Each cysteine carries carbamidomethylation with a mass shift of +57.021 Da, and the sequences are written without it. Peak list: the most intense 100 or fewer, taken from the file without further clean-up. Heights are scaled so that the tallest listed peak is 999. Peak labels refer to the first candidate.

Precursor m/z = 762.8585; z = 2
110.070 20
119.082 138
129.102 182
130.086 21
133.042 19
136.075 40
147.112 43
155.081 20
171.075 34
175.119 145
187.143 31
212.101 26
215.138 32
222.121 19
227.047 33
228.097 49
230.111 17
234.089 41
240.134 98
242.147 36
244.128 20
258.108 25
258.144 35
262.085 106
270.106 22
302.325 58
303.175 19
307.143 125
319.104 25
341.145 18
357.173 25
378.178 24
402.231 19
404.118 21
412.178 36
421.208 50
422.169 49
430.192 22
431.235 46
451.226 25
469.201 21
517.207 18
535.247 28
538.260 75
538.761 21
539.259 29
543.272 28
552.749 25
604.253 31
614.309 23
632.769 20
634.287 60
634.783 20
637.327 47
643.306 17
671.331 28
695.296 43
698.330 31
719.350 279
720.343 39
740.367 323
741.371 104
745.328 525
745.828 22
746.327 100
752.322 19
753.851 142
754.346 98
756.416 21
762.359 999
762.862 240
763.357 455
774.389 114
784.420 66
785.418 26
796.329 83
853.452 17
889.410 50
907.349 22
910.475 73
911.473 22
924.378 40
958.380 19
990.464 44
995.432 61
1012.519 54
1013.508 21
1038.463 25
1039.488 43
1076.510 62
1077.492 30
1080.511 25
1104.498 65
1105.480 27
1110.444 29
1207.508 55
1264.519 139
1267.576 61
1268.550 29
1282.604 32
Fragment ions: 110.07 imm(H); 136.08 imm(Y); 175.12 y(1); 240.13 b(2)-H2O; 258.14 b(2); 421.21 b(3); 451.23 y(3); 535.25 b(4); 538.26 y(4); 539.26 y(4) iso1; 552.75 y(9)(2+); 634.29 y(10)(2+); 634.78 y(10)(2+) iso1; 637.33 y(5); 698.33 y(11)(2+); 753.85 prec-H2O(2+); 754.35 prec-H2O(2+) iso1; 774.39 y(6); 889.41 y(7); 990.46 y(8); 1104.50 y(9); 1267.58 y(10)
Shortlist:
#1 EKYNTDHVSFER - 0.99
Modified residues: none
Intensity explained: 18%
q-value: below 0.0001
Order not fixed by the main ion series: F10-E11
Likely also present: TCGPDAQTCLDCK, 2+, precursor 763.30. Ions: 147.11 y(1); 262.09 b(2); 307.14 y(2); 319.10 b(3); 422.17 y(3); 796.33 y(6); 1110.44 y(9); 1207.51 y(10); 1264.52 y(11)

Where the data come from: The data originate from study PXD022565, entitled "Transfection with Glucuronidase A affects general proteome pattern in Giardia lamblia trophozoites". Sample from Giardia duodenalis assemblage B. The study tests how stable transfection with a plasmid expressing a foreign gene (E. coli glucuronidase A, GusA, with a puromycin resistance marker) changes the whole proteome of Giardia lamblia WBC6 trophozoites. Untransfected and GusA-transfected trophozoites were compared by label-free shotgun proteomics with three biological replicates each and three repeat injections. Sample details: strain: WBC6; material: trophozoites; genotype: wild type (untransfected); medium: modified TYI-S-33. For digestion, trypsin was used. MS2 spectra: HCD, acquired on Q Exactive HF.